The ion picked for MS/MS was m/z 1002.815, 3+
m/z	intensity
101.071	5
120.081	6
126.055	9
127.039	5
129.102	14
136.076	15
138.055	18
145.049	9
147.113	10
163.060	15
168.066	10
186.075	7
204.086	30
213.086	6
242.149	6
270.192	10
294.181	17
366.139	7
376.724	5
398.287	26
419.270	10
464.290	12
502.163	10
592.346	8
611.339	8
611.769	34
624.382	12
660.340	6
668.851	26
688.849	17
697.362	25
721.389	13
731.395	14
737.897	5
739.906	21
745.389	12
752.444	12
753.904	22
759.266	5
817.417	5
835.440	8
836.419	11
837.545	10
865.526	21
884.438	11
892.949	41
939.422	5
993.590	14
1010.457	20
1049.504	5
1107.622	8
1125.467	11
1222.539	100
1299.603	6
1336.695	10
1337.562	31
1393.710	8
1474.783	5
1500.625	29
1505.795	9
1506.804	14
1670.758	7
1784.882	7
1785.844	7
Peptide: RIKPEGAIQNNDGLYDPDC[Propionamide]DEQGLFK (70%)
Observed mass: 3005.423 Da
Matched peaks: 101.071 = imm(Q); 120.081 = imm(F); 129.102 = y1-18; 136.076 = imm(Y); 147.113 = y1; 213.086 = int(DP); 242.149 = int(IQ); 270.192 = b2; 294.181 = y2; 376.724 = b7^2; 398.287 = b3; 464.290 = y4; 502.163 = int(DPDC[Propionamide]); 592.346 = y5; 611.339 = b11^2; 611.769 = y10^2; 624.382 = b5; 660.340 = b12-17^2; 668.851 = b12^2; 688.849 = b13-17^2; 697.362 = b13^2; 721.389 = y6; 745.389 = b14-17^2; 752.444 = b7; 753.904 = b14^2; 835.440 = b15^2; 836.419 = y7; 865.526 = b8; 884.438 = b16-17^2; 892.949 = b16^2; 993.590 = b9; 1010.457 = y8; 1107.622 = b10; 1222.539 = y10; 1336.695 = b12; 1337.562 = y11; 1393.710 = b13; 1500.625 = y12; 1506.804 = b14; 1784.882 = b16

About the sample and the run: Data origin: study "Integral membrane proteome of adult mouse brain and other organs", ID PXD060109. Source species: Mus musculus. The sample: genotype: wild type; material: intestine; extract: integral membrane fraction (carbonate-extracted); time: adult. Peptides were generated by digestion with trypsin.